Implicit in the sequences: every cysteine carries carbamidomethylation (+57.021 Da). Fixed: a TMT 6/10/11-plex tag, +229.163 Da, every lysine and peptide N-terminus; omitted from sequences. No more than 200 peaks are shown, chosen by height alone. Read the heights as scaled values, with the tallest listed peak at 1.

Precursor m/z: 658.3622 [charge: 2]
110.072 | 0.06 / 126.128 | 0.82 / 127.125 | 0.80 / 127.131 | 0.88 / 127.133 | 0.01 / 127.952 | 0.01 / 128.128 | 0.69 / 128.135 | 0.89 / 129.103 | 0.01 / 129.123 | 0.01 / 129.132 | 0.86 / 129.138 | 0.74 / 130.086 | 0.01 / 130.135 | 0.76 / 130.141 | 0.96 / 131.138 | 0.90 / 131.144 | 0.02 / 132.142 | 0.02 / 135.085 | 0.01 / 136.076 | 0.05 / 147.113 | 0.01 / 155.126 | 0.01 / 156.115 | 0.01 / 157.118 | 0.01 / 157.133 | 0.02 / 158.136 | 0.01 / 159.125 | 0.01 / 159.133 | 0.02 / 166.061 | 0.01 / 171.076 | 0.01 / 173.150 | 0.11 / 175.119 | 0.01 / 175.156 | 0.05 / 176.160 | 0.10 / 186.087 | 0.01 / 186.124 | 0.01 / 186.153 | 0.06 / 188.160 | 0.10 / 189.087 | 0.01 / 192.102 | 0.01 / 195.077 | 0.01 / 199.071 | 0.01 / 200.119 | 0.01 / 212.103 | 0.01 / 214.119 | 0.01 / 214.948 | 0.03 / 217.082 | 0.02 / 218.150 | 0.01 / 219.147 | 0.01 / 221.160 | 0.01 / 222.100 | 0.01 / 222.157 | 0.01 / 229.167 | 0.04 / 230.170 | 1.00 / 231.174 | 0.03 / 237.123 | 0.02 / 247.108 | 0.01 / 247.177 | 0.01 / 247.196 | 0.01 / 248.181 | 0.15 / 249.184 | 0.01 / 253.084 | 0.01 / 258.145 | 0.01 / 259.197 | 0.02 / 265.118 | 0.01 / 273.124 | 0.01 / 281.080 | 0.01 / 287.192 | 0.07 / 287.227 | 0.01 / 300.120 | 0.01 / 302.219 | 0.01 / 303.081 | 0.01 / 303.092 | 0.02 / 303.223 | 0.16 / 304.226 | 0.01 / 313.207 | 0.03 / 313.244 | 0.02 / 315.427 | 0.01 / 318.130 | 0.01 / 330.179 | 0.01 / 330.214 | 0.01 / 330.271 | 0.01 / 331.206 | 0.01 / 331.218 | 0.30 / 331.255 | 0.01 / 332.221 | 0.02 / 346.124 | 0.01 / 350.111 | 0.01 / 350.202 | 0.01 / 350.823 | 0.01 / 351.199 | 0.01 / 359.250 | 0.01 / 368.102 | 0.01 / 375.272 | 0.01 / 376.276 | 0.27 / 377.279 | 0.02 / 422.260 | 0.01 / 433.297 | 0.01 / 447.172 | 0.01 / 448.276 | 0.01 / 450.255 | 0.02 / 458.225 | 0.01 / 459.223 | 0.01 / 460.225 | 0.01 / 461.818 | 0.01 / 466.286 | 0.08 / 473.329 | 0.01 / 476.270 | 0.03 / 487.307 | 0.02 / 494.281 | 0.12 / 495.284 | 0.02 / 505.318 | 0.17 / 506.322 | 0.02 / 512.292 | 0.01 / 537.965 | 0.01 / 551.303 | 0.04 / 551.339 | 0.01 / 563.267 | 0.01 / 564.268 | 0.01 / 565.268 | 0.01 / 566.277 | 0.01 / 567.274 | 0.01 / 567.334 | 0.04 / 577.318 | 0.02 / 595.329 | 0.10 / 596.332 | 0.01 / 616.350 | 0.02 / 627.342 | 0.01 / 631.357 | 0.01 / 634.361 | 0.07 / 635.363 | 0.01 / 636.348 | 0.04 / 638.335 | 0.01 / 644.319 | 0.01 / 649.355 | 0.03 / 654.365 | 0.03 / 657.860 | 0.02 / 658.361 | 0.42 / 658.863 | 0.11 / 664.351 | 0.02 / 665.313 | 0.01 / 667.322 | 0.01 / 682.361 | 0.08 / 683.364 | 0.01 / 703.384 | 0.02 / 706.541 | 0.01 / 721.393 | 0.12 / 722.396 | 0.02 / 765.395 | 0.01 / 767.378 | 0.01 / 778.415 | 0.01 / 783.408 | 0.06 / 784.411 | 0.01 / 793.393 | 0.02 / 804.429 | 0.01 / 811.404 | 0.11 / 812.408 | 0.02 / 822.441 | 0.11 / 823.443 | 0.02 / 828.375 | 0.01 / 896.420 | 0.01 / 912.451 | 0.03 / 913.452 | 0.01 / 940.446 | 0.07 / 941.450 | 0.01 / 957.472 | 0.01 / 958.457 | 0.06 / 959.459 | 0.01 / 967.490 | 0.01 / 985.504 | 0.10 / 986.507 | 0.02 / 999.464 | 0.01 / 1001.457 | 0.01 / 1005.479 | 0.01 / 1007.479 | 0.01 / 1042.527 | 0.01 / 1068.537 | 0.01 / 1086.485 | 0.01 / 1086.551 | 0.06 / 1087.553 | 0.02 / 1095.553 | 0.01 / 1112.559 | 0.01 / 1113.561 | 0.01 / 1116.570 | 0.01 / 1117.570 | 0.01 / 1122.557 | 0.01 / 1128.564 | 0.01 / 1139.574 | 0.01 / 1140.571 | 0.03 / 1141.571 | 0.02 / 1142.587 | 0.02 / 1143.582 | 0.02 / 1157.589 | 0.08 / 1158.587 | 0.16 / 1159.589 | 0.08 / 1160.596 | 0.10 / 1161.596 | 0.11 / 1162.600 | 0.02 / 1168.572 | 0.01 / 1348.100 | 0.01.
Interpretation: TYTSEEK
Assignment confidence: 99%
Formula: C52[13C]8H96N10[15N]2O20 | Explained intensity: 83% | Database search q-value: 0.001 | Source protein: DNA-directed RNA polymerase subunit beta (PF3D7_0215700, O96236) | Residues: 833-839 | Taxon: Plasmodium falciparum | Measured neutral mass: 1314.710 Da | Stretches of unproven order: none
Fragment assignments:
126.13	tag reporter
127.13	tag reporter
127.13	tag reporter
127.13	tag reporter
128.13	tag reporter
128.14	tag reporter
129.13	tag reporter
129.14	tag reporter
130.14	tag reporter
130.14	tag reporter
131.14	tag reporter
131.14	tag reporter
132.14	tag reporter iso1
136.08	immonium Y
171.08	TS-H2O internal
189.09	TS internal
199.07	SE-H2O internal
217.08	SE internal
230.17	cleaved tag
231.17	cleaved tag iso1
237.12	YT-CO internal
247.11	YT-H2O internal
265.12	YT internal
300.12	TSE-H2O internal
303.22	a(1)
304.23	a(1) iso1
318.13	TSE internal
331.22	b(1)
332.22	b(1) iso1
346.12	SEE internal
359.25	y(1)-NH3
376.28	y(1)
377.28	y(1) iso1
447.17	TSEE internal
466.29	a(2)
476.27	b(2)-H2O
487.31	y(2)-H2O
494.28	b(2)
495.28	b(2) iso1
505.32	y(2)
506.32	y(2) iso1
567.33	a(3)
577.32	b(3)-H2O
595.33	b(3)
596.33	b(3) iso1
616.35	y(3)-H2O
634.36	y(3)
635.36	y(3) iso1
649.36	precursor-H2O²⁺
654.37	a(4)
658.36	precursor²⁺
658.86	precursor²⁺ iso1
664.35	b(4)-H2O
682.36	b(4)
683.36	b(4) iso1
703.38	y(4)-H2O
721.39	y(4)
722.40	y(4) iso1
783.41	a(5)
784.41	a(5) iso1
793.39	b(5)-H2O
804.43	y(5)-H2O
811.40	b(5)
812.41	b(5) iso1
822.44	y(5)
823.44	y(5) iso1
912.45	a(6)
913.45	a(6) iso1
940.45	b(6)
941.45	b(6) iso1
967.49	y(6)-H2O
985.50	y(6)
986.51	y(6) iso1

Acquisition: The material is from Plasmodium falciparum. Experimental condition: run type: fraction series; material: live cells; treatment: SC83288 dose series and vehicle (DMSO); thermal challenge temperature: 37 °C; TMT channels: 10-point SC83288 concentration range and DMSO; fraction: 8. Protease: trypsin. MS2 spectra: HCD, acquired on Q Exactive.